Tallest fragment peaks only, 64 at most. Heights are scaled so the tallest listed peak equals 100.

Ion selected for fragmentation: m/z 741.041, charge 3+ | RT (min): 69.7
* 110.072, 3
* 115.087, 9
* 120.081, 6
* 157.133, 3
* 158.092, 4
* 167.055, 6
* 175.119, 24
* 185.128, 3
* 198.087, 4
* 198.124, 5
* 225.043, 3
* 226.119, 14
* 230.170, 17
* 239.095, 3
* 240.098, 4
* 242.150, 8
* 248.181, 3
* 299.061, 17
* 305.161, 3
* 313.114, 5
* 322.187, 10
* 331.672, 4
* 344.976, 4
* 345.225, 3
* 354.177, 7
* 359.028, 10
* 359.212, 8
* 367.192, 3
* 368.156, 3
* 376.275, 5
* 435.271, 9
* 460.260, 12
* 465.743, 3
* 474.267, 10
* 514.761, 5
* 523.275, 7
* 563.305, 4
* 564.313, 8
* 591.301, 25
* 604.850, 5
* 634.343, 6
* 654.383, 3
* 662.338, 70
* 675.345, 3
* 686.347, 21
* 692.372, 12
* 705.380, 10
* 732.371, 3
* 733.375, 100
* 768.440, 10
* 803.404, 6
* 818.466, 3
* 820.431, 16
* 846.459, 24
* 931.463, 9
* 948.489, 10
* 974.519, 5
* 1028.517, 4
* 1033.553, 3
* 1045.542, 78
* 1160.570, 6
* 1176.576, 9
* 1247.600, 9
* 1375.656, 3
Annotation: 175.119 = y1, 322.187 = y2, 435.271 = y3, 564.313 = y4, 692.372 = y5, 820.431 = y6, 948.489 = y7, 1045.542 = y8, 523.275 = y8^2, 1160.570 = y9, 1247.600 = y10, 1375.656 = y11, 359.212 = b1, 460.260 = b2, 591.301 = b3, 662.338 = b4, 733.375 = b5, 846.459 = b6, 974.519 = b7, 1176.576 = b9, 158.092 = y1-NH3, 305.161 = y2-NH3, 675.345 = y5-NH3, 803.404 = y6-NH3, 931.463 = y7-NH3, 465.743 = y7-H2O^2, 1028.517 = y8-NH3, 514.761 = y8-NH3^2, 563.305 = a3, 634.343 = a4, 705.380 = a5, 818.466 = a6, 157.133 = AL-CO internal, 185.128 = AL internal, 198.124 = PQ-CO internal, 226.119 = PQ internal, 242.150 = LQ internal, 354.177 = PQQ internal, 120.081 = immonium F, 230.170 = intact tag
Interpretation: (tmt)-ETMAALQSDPQQQELFR
Assignment confidence: 99%
PTMs: a TMT 6/10/11-plex tag on the N-terminus | Intensity explained: 80% | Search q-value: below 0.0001 | Order not fixed by the main ion series: none

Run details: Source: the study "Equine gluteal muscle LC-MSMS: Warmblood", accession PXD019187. The sample under study is from Equus caballus. Snap-frozen gluteal muscle in RIPA buffer; FASP trypsin digest; C18 desalting; TMT10 labelling, pooled; OFFGEL fractionation into 12 fractions; EASY-nLC 1200 C18 nano-LC; Q Exactive HF-X, top 20 HCD. Experimental condition: strain: Warmblood; material: gluteus medius muscle; mixed groups: myofibrillar myopathy and control horses in one TMT10 set; extract: RIPA buffer protein extract, tryptic peptides. The proteins were cleaved with trypsin.